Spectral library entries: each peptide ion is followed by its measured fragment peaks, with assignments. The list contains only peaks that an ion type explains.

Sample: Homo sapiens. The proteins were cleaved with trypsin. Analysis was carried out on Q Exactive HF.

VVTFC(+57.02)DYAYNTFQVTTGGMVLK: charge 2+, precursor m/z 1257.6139
{199.1440, 12.8%} "b2";
{260.1967, 18.1%} "y2";
{282.1798, 11.6%} "b3-H2O";
{300.1902, 16.5%} "b3";
{423.1310, 10.8%} "internal FC(+57.02)D";
{429.2450, 12.3%} "b4-H2O";
{524.1755, 31.4%} "internal TFC(+57.02)D";
{604.3464, 17.5%} "y6";
{705.3922, 42.3%} "y7";
{806.4484, 84.0%} "y8";
{888.4434, 39.4%} "y16-NH3^2";
{905.5059, 34.3%} "y9";
{956.4153, 11.9%} "b8";
{1033.5594, 16.0%} "y10";
{1180.6393, 53.0%} "y11";
{1281.6681, 42.5%} "y12";
{1395.7384, 65.7%} "y13";
{1558.7887, 100.0%} "y14";
{1629.8282, 65.5%} "y15";
{1792.8833, 29.2%} "y16";
{1907.9122, 17.7%} "y17";
{2067.9756, 15.2%} "y18"
Assignment confidence: good

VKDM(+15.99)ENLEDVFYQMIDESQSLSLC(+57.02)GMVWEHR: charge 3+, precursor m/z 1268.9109
{312.1774, 50.3%} "y2";
{441.2185, 29.0%} "y3";
{627.2989, 69.0%} "y4";
{637.7880, 7.0%} "y10^2";
{726.3655, 37.7%} "y5";
{845.3889, 17.5%} "y14^2";
{857.4080, 7.6%} "y6";
{879.8933, 7.4%} "b14^2";
{901.4170, 12.7%} "y15-NH3^2";
{909.9153, 7.6%} "y15^2";
{910.4222, 14.7%} "y15^2 isotope";
{914.4244, 54.6%} "y7";
{967.4323, 19.9%} "y16^2";
{975.4481, 27.9%} "b8";
{1023.9610, 7.0%} "y17^2";
{1026.4713, 15.9%} "b9-CH4SO";
{1074.4607, 92.4%} "y8";
{1089.4949, 15.3%} "y18^2";
{1090.4738, 44.3%} "b9";
{1144.5073, 14.1%} "y19-H2O^2";
{1153.5229, 7.3%} "y19^2";
{1172.5275, 7.6%} "b10-NH3";
{1187.5444, 50.9%} "y9";
{1189.5510, 42.8%} "b10";
{1200.5454, 7.3%} "b20-H2O^2";
{1235.0446, 14.9%} "y20^2";
{1263.2319, 16.7%} "prec-NH3^3";
{1274.5763, 100.0%} "y10";
{1308.5939, 29.6%} "y21^2";
{1336.6053, 42.9%} "b11";
{1387.6587, 43.7%} "y11";
{1435.6709, 7.6%} "b12-CH4SO";
{1474.6965, 67.6%} "y12";
{1499.6757, 27.6%} "b12";
{1602.7498, 27.4%} "y13";
{1627.7196, 24.8%} "b13";
{1689.7959, 42.7%} "y14";
{1789.2628, 10.2%} "y29^2";
{1818.8442, 26.8%} "y15";
{1871.8384, 13.6%} "b15";
{1933.8650, 40.9%} "y16";
{2046.9033, 14.2%} "y17";
{2177.9751, 13.9%} "y18"
Assignment confidence: firm